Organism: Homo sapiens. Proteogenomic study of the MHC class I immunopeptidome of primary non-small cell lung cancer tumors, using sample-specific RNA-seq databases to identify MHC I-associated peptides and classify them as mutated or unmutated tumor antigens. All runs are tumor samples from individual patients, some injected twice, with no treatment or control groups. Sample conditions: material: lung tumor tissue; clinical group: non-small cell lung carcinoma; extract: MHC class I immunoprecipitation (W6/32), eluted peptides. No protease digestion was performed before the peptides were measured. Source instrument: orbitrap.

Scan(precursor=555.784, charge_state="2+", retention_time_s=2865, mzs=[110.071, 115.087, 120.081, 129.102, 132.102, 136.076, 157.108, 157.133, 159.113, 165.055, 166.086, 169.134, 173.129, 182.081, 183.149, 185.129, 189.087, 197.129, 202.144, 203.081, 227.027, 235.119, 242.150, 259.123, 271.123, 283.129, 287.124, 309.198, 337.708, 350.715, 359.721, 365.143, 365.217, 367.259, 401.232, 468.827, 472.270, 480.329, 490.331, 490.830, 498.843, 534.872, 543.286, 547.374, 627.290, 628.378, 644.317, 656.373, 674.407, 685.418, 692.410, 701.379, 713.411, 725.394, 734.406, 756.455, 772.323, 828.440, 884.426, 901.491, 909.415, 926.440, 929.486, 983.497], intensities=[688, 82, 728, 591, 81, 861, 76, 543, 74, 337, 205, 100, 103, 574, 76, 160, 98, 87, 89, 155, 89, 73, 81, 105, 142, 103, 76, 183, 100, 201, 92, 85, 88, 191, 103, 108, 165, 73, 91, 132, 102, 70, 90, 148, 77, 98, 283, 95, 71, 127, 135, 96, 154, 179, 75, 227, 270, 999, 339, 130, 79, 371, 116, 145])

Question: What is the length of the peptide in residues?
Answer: The peptide has 9 residues.

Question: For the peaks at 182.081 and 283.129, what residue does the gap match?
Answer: Subtraction gives 101.048, which matches the residue mass of threonine (T) (101.048).

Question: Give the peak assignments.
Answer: b7 = 828.440 | immonium Y = 136.076 | y1 = 182.081 | a2 = 157.133 | y7 = 926.440 | b4 = 472.270 | b2 = 185.129 | b6 = 713.411 | a8 = 901.491 | a6 = 685.418 | b8 = 929.486 | y2 = 283.129 | int LMR = 401.232 | y7-NH3 = 909.415

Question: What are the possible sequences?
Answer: ALMRLQDTY (near certain, 99%)